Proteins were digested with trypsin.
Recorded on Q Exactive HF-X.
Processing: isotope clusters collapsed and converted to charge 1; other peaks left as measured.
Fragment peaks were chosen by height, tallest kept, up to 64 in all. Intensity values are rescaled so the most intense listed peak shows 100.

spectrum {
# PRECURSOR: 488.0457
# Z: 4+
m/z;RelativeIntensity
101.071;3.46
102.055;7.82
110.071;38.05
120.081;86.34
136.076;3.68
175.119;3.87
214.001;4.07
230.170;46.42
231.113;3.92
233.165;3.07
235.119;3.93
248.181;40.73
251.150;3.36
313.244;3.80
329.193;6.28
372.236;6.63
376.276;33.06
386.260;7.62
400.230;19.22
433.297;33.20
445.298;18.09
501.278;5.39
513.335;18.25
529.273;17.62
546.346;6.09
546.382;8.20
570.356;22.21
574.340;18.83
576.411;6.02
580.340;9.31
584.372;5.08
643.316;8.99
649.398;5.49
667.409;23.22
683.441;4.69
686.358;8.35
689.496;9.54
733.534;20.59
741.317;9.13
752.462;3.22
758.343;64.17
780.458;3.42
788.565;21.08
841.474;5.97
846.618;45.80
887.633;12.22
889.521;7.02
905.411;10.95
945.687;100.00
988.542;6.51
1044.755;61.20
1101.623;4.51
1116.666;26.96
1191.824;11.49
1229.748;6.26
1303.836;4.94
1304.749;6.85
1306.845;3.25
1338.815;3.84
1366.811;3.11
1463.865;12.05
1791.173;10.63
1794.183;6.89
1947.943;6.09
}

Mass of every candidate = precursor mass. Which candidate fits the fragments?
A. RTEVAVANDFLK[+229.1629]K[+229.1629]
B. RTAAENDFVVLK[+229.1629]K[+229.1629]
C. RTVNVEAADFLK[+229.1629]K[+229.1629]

(B)
Per candidate, the matched b and y ions number 3 for A, 13 for B and 3 for C.

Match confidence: firm
Interpreted peaks: {"102.055": "imm E", "120.081": "imm F", "230.170": "whole tag", "329.193": "b3+", "372.236": "a4+", "376.276": "y1+", "400.230": "b4+", "501.278": "a5+", "529.273": "b5+", "643.316": "b6+", "733.534": "y2+", "741.317": "b7-NH3+", "758.343": "b7+", "846.618": "y3+", "905.411": "b8+", "945.687": "y4+", "1044.755": "y5+", "1191.824": "y6+", "1306.845": "y7+"}